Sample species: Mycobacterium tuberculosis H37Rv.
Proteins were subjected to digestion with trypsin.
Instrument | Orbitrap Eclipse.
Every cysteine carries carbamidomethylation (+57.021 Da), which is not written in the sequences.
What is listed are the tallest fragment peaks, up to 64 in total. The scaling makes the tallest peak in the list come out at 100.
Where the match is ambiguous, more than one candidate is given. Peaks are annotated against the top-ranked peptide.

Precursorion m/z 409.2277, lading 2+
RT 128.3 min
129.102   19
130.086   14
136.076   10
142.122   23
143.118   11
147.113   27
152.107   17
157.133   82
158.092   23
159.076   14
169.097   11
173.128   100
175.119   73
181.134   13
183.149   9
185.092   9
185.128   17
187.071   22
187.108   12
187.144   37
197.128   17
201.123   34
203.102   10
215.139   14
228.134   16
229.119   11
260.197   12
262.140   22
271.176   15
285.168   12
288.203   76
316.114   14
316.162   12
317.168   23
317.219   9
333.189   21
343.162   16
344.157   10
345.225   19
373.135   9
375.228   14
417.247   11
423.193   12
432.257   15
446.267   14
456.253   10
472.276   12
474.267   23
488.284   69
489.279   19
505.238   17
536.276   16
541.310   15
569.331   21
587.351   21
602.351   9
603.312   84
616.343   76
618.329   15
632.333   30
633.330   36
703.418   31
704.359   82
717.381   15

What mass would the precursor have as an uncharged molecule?
816.441 Da, the result of (m/z minus 1.00728) times 2.

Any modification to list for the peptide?
Yes. Mods: oxidation on M5.

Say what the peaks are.
y1 = 147.113; y3 = 423.193; y4 = 536.276; y5 = 633.330; y5(2+) = 317.168; y6 = 704.359; b2 = 185.128; y1-H2O = 129.102; y1-NH3 = 130.086; y4-CH4SO = 472.276; y5-CH4SO = 569.331; y5-CH4SO(2+) = 285.168; a2 = 157.133

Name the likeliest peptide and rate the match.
{"LAPLM(ox)EK": "fairly high", "LTDAELR": "very low"}

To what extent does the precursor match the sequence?
A theoretical m/z of 409.2280 puts the error at -0.8 ppm.

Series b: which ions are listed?
b2.

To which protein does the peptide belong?
Protein translocase subunit SecA 1 (secA1, P9WGP5), residues 241 to 247.